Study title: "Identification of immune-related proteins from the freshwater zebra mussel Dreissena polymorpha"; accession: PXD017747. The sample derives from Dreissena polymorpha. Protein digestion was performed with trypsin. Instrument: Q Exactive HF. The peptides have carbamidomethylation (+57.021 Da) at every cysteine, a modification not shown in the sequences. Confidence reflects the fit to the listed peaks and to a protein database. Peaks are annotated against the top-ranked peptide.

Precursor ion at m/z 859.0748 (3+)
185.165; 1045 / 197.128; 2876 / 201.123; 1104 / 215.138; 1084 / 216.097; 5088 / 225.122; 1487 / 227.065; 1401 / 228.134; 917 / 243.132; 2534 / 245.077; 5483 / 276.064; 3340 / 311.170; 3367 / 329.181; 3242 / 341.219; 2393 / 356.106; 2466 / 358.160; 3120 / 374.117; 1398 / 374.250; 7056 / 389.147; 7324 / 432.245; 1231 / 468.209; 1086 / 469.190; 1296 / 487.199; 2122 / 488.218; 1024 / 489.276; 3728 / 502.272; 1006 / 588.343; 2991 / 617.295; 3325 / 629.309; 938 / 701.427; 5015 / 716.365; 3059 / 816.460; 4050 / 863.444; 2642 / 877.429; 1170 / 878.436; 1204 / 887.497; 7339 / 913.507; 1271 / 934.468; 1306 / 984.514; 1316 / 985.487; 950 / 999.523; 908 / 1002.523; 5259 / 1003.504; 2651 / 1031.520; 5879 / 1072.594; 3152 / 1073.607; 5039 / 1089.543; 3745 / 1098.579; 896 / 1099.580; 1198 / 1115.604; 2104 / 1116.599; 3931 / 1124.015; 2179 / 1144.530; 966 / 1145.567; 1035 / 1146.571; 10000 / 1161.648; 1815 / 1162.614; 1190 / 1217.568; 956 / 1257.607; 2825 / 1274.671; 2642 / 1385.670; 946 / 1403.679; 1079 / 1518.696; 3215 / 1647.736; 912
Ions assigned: 374.250 (y3), 489.276 (y4), 588.343 (y5), 701.427 (y6), 816.460 (y7), 887.497 (y8), 1002.523 (y9), 1089.543 (y10), 1146.571 (y11), 1403.679 (y13), 1518.696 (y14), 1647.736 (y15), 1124.015 (y20++), 201.123 (b2), 329.181 (b3), 984.514 (y9-H2O), 985.487 (y9-NH3), 1257.607 (y12-NH3), 629.309 (y12-NH3++), 1385.670 (y13-H2O), 311.170 (b3-H2O), 215.138 (internal LE-CO), 216.097 (internal SQ), 225.122 (internal LE-H2O), 227.065 (internal ED-H2O), 243.132 (internal LE), 245.077 (internal ED), 356.106 (internal EDE-H2O), 358.160 (internal LED), 374.117 (internal EDE), 487.199 (internal LEDE)
Candidate sequences:
  ISQLEDELEDEQGSN(deam)ADLVDKAR | 0.99
Modifications: deamidation on N15 | Molecular formula: C105H171N29O46 | Theoretical neutral mass: 2574.1933 Da | Mass error: +3.6 ppm | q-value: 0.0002 | Species: Dreissena polymorpha | Order not shown by the fragments: I1-S2, L4-L8, E11-Q12, K21-R23